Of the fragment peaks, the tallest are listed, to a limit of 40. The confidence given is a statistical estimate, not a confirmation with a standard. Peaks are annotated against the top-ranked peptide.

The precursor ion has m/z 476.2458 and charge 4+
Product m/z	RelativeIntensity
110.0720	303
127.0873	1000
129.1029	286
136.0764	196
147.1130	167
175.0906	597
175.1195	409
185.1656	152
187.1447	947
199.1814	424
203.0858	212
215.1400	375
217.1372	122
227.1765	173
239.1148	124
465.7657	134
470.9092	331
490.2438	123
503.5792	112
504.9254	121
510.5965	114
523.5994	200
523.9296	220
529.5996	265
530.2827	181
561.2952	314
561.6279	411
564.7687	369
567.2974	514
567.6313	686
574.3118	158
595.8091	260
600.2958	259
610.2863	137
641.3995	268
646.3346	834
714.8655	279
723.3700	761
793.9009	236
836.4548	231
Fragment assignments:
  110.0720 imm H
  136.0764 imm Y
  175.0906 a2
  175.1195 y1
  203.0858 b2
  465.7657 y7^2
  510.5965 y12^3
  529.5996 y13^3
  530.2827 y8^2
  567.2974 y14^3
  567.6313 y14^3 isotope
  595.8091 y9^2
  646.3346 y10^2
  714.8655 y11^2
  793.9009 y13^2
Rank 1: AMLGTHTMEVTVYHRR - 99%
Mods: none
Formula: C81H132N26O23S2
Precursor mass error: +7.4 ppm
Backbone bonds with an ion: 9 of 15
Protein: Melanocyte protein PMEL (PMEL, P40967)
Protein positions: 177-192
Neutral mass: 1900.954 Da

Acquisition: Taxon: Homo sapiens. Enzyme: trypsin. Fragmentation: HCD.